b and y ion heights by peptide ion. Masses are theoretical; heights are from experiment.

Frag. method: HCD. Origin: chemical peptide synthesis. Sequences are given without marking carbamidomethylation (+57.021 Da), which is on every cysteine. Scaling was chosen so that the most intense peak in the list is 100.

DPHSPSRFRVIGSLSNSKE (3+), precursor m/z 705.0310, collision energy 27
(148.060 82) [y1] (276.155 38) [y2] (350.146 8) [b3] (363.187 15) [y3] (437.178 4) [b4] (477.230 8) [y4] (564.262 4) [y5] (590.305 5) [b10^2] (775.415 13) [b14^2] (818.931 63) [b15^2]
(838.958 14) [y15^2] (875.953 61) [b16^2] (882.474 19) [y16^2] (919.469 100) [b17^2] (951.003 14) [y17^2]

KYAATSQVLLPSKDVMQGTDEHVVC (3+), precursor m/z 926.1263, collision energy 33
(179.048 100) [y1] (257.626 5) [y4^2] (278.117 13) [y2] (292.166 13) [b2] (434.240 7) [b4] (514.244 10) [y4] (535.287 8) [b5] (643.287 7) [y5] (750.378 25) [b7] (751.914 9) [b14^2]
(801.448 6) [b15^2] (849.446 35) [b8] (962.531 35) [b9] (1075.615 36) [b10] (1132.067 9) [b21^2] (1175.482 14) [y10] (1389.577 9) [y12] (1701.757 16) [y15]

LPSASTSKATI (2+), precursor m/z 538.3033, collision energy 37
(132.102 76) [y1] (211.144 60) [b2] (233.150 82) [y2] (260.160 4) [y5^2] (298.176 31) [b3] (304.187 3) [y3] (369.213 14) [b4] (432.282 40) [y4] (456.245 4) [b5] (472.756 27) [b10^2]
(481.761 99) [y10^2] (519.314 42) [y5] (620.361 28) [y6] (644.325 6) [b7] (707.393 58) [y7] (772.420 10) [b8] (778.430 49) [y8] (843.457 11) [b9] (865.463 100) [y9] (962.515 31) [y10]

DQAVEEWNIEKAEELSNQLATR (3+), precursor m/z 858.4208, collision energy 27
(175.119 7) [y1] (244.093 44) [b2] (276.167 5) [y2] (315.130 43) [b3] (347.204 7) [y3] (414.198 11) [b4] (460.288 6) [y4] (543.241 6) [b5] (588.346 4) [y5] (672.284 3) [b6]
(680.365 6) [y12^2] (702.389 10) [y6] (744.886 6) [y13^2] (771.857 3) [b13^2] (789.421 22) [y7] (801.428 6) [y14^2] (836.378 3) [b14^2] (858.450 100) [y15^2] (902.505 11) [y8] (951.489 13) [y16^2]
(1016.011 13) [y17^2] (1031.548 10) [y9] (1080.532 36) [y18^2] (1085.490 3) [b9] (1130.066 17) [y19^2] (1160.591 6) [y10] (1165.585 26) [y20^2] (1231.628 7) [y11] (1488.765 4) [y13]

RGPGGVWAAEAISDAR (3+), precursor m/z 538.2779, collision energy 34
(175.119 46) [y1] (246.156 100) [y2] (281.153 5) [y5^2] (355.690 8) [b7^2] (361.183 18) [y3] (391.209 31) [b8^2] (425.226 19) [b5] (426.727 10) [b9^2] (448.215 50) [y4] (491.249 6) [b10^2]
(524.294 55) [b6] (561.299 43) [y5] (632.336 49) [y6] (710.373 41) [b7] (761.379 40) [y7] (781.410 49) [b8] (832.416 58) [y8] (852.448 33) [b9] (903.453 8) [y9] (981.490 20) [b10]
(1052.527 25) [b11]

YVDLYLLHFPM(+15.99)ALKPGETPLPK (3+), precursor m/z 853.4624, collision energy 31
(147.113 12) [y1] (244.166 100) [y2] (263.139 39) [b2] (357.250 6) [y3] (378.166 77) [b3] (419.737 6) [y8^2] (454.302 21) [y4] (483.785 7) [y9^2] (491.250 19) [b4] (555.350 10) [y5]
(654.313 16) [b5] (697.889 23) [y13^2] (741.414 6) [y7] (767.397 9) [b6] (771.423 21) [y14^2] (838.467 95) [y8] (839.953 30) [y15^2] (880.482 6) [b7] (896.495 22) [y16^2] (953.037 25) [y17^2]
(966.562 14) [y9] (1017.540 10) [b8] (1034.569 21) [y18^2] (1148.624 30) [y20^2] (1158.111 5) [b20^2] (1164.609 13) [b9] (1394.771 18) [y13] (1541.840 4) [y14] (1592.818 7) [b13]

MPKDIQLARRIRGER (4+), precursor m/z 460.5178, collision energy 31
(175.119 8) [y1] (181.095 2) [y3^2] (229.101 1) [b2] (315.688 1) [y5^2] (361.183 1) [y3] (393.738 1) [y6^2] (418.922 1) [y10^3] (456.616 14) [y11^3] (472.222 1) [b4] (494.959 20) [y12^3]
(512.637 1) [b13^3] (527.297 1) [b9^2] (537.657 36) [y13^3] (555.651 1) [b14^3] (570.008 100) [y14^3] (627.879 1) [y10^2] (684.421 1) [y11^2] (741.934 1) [y12^2] (768.451 1) [b13^2] (805.982 1) [y13^2]

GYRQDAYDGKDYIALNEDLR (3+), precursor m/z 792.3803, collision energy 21
(175.119 6) [y1] (288.203 100) [y2] (377.193 4) [b3] (403.230 5) [y3] (505.252 1) [b4] (532.273 6) [y4] (577.765 11) [b10^2] (611.309 2) [y10^2] (620.279 12) [b5] (635.278 44) [b11^2]
(646.315 24) [y5] (675.357 4) [y11^2] (691.316 9) [b6] (703.867 48) [y12^2] (716.810 35) [b12^2] (759.400 39) [y6] (773.352 79) [b13^2] (808.871 24) [b14^2] (830.437 76) [y7] (854.379 11) [b7]
(865.413 19) [b15^2] (878.431 11) [y15^2] (922.434 3) [b16^2] (943.521 24) [y8] (969.406 30) [b8] (986.955 3) [b17^2] (1026.427 6) [b9] (1044.469 60) [b18^2] (1106.584 9) [y9] (1154.522 4) [b10]
(1221.611 14) [y10]

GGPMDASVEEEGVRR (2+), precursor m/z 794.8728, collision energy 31
(175.119 14) [y1] (212.103 6) [b3] (343.143 2) [b4] (458.170 3) [b5] (487.310 8) [y4] (529.208 3) [b6] (530.773 4) [y9^2] (566.291 100) [y10^2] (616.240 2) [b7] (616.353 6) [y5]
(623.805 3) [y11^2] (737.851 12) [y13^2] (745.395 6) [y6] (766.362 2) [y14^2] (844.351 2) [b9] (874.438 3) [y7] (973.506 1) [y8] (1060.538 3) [y9] (1102.436 1) [b11] (1246.602 2) [y11]
(1414.627 4) [b14]

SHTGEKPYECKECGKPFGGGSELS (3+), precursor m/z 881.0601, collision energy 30
(106.050 2) [y1] (110.071 6) [imm(H)] (219.134 11) [y2] (225.098 100) [b2] (326.146 23) [b3] (383.167 2) [b4] (512.210 11) [b5] (606.273 2) [y7] (640.305 12) [b6] (659.298 3) [b11^2]
(723.820 5) [b12^2] (753.341 3) [y8] (803.835 2) [b13^2] (850.394 14) [y9] (896.393 11) [b15^2] (900.421 3) [b8] (1001.438 5) [y18^2] (1018.454 4) [b17^2] (1029.464 6) [b9] (1035.510 5) [y11]
(1158.517 4) [y21^2] (1189.494 5) [b10] (1195.541 3) [y12] (1209.041 7) [y22^2] (1212.023 11) [b22^2] (1324.584 5) [y13]

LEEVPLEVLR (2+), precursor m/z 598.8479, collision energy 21
(175.119 1) [y1] (243.134 32) [b2] (288.203 2) [y2] (363.729 7) [y6^2] (372.177 31) [b3] (387.271 1) [y3] (413.263 1) [y7^2] (471.245 36) [b4] (477.785 2) [y8^2] (516.314 1) [y4]
(542.306 2) [y9^2] (568.298 1) [b5] (629.398 1) [y5] (681.382 1) [b6] (726.451 100) [y6] (810.424 1) [b7] (825.519 12) [y7] (909.493 1) [b8] (954.562 32) [y8] (1022.577 1) [b9]
(1083.604 2) [y9]

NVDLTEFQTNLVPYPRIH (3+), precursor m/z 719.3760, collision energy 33
(156.077 48) [y1] (214.119 21) [b2] (329.146 15) [b3] (391.719 5) [y6^2] (442.230 2) [b4] (522.315 19) [y4] (672.320 2) [b6] (685.378 5) [y5] (782.431 100) [y6] (819.388 3) [b7]
(881.499 11) [y7] (994.583 5) [y8] (1108.626 3) [y9] (1209.674 5) [y10] (1337.732 2) [y11]

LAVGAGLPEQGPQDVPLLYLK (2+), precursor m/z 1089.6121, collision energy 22
(147.113 1) [y1] (185.128 1) [b2] (260.197 4) [y2] (284.197 1) [b3] (341.218 2) [b4] (412.255 5) [b5] (423.260 10) [y3] (469.277 11) [b6] (536.344 3) [y4] (582.361 50) [b7]
(679.414 1) [b8] (746.481 22) [y6] (798.935 14) [y14^2] (808.456 2) [b9] (845.549 4) [y7] (855.477 3) [y15^2] (883.988 5) [y16^2] (919.507 4) [y17^2] (936.515 8) [b10] (948.017 8) [y18^2]
(993.536 3) [b11] (997.552 6) [y19^2] (1033.070 1) [y20^2] (1090.589 100) [b12] (1185.688 4) [y10] (1218.648 1) [b13] (1242.709 10) [y11] (1333.675 1) [b14] (1370.768 2) [y12] (1432.743 10) [b15]
(1499.810 1) [y13] (1596.863 43) [y14] (1642.880 1) [b17] (1709.947 1) [y15] (1755.964 1) [b18] (1766.969 1) [y16] (1919.027 1) [b19]

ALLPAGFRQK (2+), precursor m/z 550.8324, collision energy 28
(147.113 2) [y1] (185.128 33) [b2] (275.171 1) [y2] (298.213 9) [b3] (318.185 1) [y5^2] (353.703 1) [y6^2] (395.265 1) [b4] (402.230 100) [y7^2] (431.272 1) [y3] (458.772 29) [y8^2]
(466.302 1) [b5] (515.314 1) [y9^2] (578.341 1) [y4] (635.362 8) [y5] (706.399 9) [y6] (803.452 86) [y7] (826.493 1) [b8] (916.536 6) [y8] (954.552 1) [b9]